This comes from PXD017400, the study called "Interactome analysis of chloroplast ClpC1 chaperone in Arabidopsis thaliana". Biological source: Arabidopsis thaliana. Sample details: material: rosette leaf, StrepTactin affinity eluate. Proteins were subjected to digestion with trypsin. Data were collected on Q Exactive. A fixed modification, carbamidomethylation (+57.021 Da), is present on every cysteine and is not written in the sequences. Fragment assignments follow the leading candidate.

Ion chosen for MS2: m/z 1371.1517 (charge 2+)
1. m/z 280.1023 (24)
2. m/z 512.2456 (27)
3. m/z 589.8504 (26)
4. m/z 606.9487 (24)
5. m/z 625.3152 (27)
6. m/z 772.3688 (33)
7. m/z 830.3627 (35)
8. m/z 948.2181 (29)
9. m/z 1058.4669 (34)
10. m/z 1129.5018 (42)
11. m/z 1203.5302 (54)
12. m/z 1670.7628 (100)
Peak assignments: b6-18 = 625.3152 | b7 = 772.3688 | y6 = 830.3627 | y8 = 1058.4669 | y9 = 1129.5018 | y14 = 1670.7628
Call: AIDETIEWIEGNQLAEVDEFEYK [0.60]
Measured neutral mass: 2740.289 Da